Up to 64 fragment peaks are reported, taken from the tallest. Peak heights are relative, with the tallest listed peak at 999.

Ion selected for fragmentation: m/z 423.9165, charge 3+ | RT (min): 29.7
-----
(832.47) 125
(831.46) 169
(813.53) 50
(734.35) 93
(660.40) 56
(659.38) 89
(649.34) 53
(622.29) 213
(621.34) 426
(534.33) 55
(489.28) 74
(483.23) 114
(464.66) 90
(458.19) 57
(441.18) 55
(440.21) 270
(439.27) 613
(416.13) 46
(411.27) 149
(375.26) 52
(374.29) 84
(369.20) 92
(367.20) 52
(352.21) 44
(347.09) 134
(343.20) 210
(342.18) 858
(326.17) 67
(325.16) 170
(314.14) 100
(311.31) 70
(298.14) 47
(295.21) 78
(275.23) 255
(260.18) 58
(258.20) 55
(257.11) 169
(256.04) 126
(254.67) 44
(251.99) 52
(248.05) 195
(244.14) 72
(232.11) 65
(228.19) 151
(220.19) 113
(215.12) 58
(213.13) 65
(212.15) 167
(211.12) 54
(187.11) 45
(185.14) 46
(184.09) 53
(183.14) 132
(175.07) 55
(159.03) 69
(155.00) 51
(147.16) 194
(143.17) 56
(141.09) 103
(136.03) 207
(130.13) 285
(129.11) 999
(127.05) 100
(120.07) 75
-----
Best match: KVGGPPLSC[Carbamidomethyl]VKK
Match probability: 99%
Molecular formula: C56H100N16O15S
Intensity explained: 55%
Bond coverage: 10 of 11
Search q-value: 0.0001
From protein: Lactotransferrin (Ltf, P08071)
Location: 46-57
Taxon: Mus musculus
Measured neutral mass: 1268.728 Da
Annotated peaks: 129.11 (y(1)-18); 342.18 (b(4)); 439.27 (b(5)); 621.34 (y(5)); 275.23 (y(2)); 622.29 (y(5) isotope); 147.16 (y(1)); 325.16 (b(7)^2+ or b(4)-17); 257.11 (a(3) or y(2)-18); 831.46 (y(7)); 228.19 (b(2)); 411.27 (a(5)); 220.19 (b(5)^2+); 734.35 (y(6)); 464.66 (y(8)^2+); 374.29 (y(3)); 311.31 (y(5)^2+); 143.17 (b(3)^2+); 534.33 (y(4)); 649.34 (b(7))

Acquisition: The sample material stems from Mus musculus. For digestion, trypsin was used. Fragment masses are of low resolution, good to about 0.5 m/z.